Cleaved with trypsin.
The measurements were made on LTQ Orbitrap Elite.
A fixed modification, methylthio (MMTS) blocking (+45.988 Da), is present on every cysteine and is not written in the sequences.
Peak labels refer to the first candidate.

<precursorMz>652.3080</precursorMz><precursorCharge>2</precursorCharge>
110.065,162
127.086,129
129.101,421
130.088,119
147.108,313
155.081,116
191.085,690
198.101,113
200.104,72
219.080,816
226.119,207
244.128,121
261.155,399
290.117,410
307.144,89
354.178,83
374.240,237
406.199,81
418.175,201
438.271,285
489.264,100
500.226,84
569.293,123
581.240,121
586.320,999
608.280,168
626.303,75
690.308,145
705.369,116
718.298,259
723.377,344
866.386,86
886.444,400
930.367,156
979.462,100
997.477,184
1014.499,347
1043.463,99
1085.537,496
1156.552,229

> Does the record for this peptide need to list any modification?
Yes. Mods: oxidation on M1.

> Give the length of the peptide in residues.
Residues: 11.

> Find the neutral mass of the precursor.
The value is 1302.601 Da, the product of (m/z − 1.00728) and 2.

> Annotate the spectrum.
{"129.101": "y1-H2O", "130.088": "y1-NH3", "155.081": "b2-CH4SO", "191.085": "a2", "200.104": "internal AQ", "219.080": "b2", "226.119": "b3-CH4SO", "244.128": "y2-NH3", "261.155": "y2", "290.117": "b3", "354.178": "b4-CH4SO", "374.240": "y3", "418.175": "b4", "489.264": "y4", "500.226": "internal AQYH", "569.293": "y5-NH3", "581.240": "b5", "586.320": "y5", "705.369": "y6-H2O", "718.298": "b6", "723.377": "y6", "886.444": "y7", "979.462": "b9-CH4SO", "997.477": "y8-NH3", "1014.499": "y8", "1043.463": "b9", "1085.537": "y9"}

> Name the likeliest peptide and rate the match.
M[Oxidation]AAQYHPDINK, probability 0.99

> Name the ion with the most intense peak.
The identity of the m/z 586.320 peak is y5: the last 5 residues (PDINK), charge 1+.

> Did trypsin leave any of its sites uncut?
No site was missed.